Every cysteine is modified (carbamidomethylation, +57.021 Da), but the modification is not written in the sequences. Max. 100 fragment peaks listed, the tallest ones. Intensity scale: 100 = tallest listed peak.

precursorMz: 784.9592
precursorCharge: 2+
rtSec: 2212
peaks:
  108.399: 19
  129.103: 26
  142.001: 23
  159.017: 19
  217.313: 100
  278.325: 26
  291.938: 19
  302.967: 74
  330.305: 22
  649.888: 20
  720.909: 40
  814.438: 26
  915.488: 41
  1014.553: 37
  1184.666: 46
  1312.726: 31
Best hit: KKQGIVTPIEAQTR
Probability: 0.90
Molecular formula: C68H121N21O21
Monoisotopic mass: 1567.9046 Da
Mass error: -0.5 ppm
Bond coverage: 6 of 13
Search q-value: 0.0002
Peak labels: y7 at 814.438, y8 +T at 915.488, y9 +V at 1014.553, y11 +GI at 1184.666, y12 +Q at 1312.726, y13^2 +K at 720.909

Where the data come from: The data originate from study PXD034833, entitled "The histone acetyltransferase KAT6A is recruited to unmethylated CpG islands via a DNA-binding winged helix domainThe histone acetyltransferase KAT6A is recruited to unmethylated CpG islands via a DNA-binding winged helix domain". Taxonomy: Homo sapiens. Enzyme used for proteolysis: trypsin. Mass spectrometer: Q Exactive HF. Fragmentation method: HCD.